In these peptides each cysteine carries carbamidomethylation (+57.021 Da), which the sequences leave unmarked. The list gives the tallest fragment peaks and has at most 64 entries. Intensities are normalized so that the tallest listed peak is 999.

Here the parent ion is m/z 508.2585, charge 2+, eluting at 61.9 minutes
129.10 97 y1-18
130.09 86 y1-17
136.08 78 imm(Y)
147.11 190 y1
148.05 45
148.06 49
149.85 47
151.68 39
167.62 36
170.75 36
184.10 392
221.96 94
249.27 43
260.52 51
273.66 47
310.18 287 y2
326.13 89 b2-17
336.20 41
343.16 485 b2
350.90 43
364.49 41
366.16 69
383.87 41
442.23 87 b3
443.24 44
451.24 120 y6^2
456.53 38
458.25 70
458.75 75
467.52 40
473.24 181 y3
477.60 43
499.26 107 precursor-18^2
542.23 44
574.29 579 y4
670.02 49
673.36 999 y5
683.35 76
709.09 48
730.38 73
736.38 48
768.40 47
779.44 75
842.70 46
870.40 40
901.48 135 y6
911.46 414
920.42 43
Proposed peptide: NK(succ)VTYYK
ID confidence: firm, 99%
Theoretical neutral mass: 1014.5022 Da; Error: +0.2 ppm; Intensity explained: 59%; Backbone bonds with an ion: 6 of 6; Observed mass: 1014.502 Da; Residues the ladder does not order: none

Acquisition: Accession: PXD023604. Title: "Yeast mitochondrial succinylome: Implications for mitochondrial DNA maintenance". Source organism: Saccharomyces cerevisiae. Mitoplast proteins acetone-precipitated, reduced, alkylated, trypsin-digested, oxidised with H2O2, C18 SPE; 5% kept for protein background, 95% enriched with anti-succinyllysine antibody resin; LC-MS/MS on LTQ Orbitrap Elite. Experimental condition: material: mitochondria (mitoplasts); genotype: wild type; extract: anti-succinyllysine enrichment. enzyme=trypsin. Tandem mass spectra were obtained on LTQ Orbitrap Elite by means of HCD fragmentation.